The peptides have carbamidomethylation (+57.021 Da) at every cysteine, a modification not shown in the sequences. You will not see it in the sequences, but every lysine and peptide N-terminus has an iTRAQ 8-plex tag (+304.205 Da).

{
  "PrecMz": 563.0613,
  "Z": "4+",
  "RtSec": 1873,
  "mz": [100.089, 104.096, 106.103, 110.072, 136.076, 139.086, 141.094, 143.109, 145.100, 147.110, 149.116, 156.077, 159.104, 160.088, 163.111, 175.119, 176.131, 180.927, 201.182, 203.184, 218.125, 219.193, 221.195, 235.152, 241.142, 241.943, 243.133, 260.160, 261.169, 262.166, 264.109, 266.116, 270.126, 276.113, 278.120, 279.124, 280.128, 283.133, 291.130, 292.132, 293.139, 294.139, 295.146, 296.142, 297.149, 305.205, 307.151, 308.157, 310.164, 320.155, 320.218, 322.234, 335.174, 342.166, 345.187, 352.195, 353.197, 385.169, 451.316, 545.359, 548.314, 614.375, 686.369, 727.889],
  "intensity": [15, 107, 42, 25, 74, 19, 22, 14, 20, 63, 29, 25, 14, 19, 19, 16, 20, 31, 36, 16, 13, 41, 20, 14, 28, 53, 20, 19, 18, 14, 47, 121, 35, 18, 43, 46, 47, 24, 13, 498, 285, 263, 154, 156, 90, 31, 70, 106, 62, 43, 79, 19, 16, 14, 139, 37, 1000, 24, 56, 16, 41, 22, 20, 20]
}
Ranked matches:
* ENKDFETYYK	90%
Chemical formula: C82[13C]21H157N22[15N]3O30
Theoretical neutral mass: 2248.2144 Da
Explained intensity: 5%
Backbone bonds with an ion: 4 of 9
Protein: tRNA (cytosine(34)-C(5))-methyltransferase (C7M84_023364, A0A3R7PE78)
Protein's organism: Penaeus vannamei
Measured neutral mass: 2248.216 Da
Residues whose order the peaks leave open: E1-D4, F5-E6, T7-Y8
Identified fragments: 136.076 immonium Y, 451.316 y(1), 548.314 b(4)^2, 614.375 y(2), 686.369 b(6)^2, 727.889 b(7)-18^2

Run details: This one is from Penaeus vannamei. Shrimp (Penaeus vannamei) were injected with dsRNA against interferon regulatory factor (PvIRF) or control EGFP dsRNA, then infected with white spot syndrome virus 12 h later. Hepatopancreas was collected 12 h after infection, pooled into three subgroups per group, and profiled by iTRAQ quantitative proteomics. Conditions of this sample: material: hepatopancreas; treatment: white spot syndrome virus infection; time: 12 h post infection. Proteins were cut into peptides with trypsin. Measurements were performed with Q Exactive HF as the instrument.